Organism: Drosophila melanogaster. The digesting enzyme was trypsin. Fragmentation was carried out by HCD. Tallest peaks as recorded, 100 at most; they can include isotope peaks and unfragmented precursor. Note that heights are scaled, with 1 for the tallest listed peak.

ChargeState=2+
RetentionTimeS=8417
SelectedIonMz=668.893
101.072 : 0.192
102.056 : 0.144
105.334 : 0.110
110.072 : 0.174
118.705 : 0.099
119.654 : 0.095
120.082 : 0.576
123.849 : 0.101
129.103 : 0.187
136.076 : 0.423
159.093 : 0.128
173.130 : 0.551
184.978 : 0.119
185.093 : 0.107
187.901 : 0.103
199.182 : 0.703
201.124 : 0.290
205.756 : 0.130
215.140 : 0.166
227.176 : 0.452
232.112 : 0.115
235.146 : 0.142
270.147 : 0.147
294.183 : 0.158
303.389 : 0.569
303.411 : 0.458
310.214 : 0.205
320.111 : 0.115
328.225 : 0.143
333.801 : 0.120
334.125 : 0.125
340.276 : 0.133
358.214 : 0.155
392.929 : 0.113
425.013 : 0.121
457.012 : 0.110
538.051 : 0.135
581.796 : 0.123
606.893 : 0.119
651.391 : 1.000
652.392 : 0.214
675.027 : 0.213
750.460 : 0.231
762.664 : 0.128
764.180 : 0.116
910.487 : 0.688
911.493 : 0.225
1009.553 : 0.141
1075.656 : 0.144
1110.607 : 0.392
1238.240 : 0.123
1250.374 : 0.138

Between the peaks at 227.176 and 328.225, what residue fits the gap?
With a residue mass of 101.048, threonine (T) matches the gap of 101.049.

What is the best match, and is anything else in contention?
LLTVC(+57.02)VPFLFK
Certainty: confident
Not ruled out: nothing close

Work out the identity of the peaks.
{"294.18": "y(2)", "651.39": "y(5)", "750.46": "y(6)", "910.49": "y(7)", "1009.55": "y(8)", "1110.61": "y(9)", "227.18": "b(2)", "328.23": "b(3)", "129.10": "y(1)-H2O", "310.21": "b(3)-H2O", "199.18": "a(2)", "173.13": "int. TV-CO", "201.12": "int. TV", "215.14": "int. LT", "358.21": "int. PFL", "120.08": "imm. F", "652.39": "y(5) 13C", "911.49": "y(7) 13C"}